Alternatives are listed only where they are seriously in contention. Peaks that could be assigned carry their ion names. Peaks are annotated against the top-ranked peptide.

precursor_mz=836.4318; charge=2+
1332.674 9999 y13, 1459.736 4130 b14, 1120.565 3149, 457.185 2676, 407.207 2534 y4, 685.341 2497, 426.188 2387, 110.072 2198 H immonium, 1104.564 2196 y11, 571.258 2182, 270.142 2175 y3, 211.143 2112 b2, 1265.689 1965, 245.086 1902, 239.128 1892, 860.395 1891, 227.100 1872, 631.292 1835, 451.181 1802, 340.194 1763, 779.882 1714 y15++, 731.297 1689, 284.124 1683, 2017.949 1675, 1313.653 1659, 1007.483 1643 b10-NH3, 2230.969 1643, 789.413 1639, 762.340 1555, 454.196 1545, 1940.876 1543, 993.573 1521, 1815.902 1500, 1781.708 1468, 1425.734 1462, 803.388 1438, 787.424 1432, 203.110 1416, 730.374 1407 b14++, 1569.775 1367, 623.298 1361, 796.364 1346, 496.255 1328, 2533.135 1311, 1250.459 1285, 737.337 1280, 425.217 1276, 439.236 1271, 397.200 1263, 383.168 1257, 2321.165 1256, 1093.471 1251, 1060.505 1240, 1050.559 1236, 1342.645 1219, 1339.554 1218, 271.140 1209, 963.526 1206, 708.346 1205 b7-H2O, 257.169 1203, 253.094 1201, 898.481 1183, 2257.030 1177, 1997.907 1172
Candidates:
  LPEPMGTANIQLHGPP	90%
Modified residues: none
Formula: C74H118N20O22S
Share of listed intensity explained: 27%
Precursor neutral mass: 1670.849 Da

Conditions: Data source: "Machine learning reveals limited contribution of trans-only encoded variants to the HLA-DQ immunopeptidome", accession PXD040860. This sample is of Homo sapiens origin. Sample details: run type: fraction series; strain: IHW09052; material: HLA-homozygous B lymphoblastoid cells; medium: RPMI with 15% fetal bovine serum and sodium pyruvate; extract: HLA-DQ-bound peptides (SPVL3 antibody affinity eluate); fraction: RP-HPLC fraction 22. Protease digestion: not performed. Data were collected on TripleTOF 5600.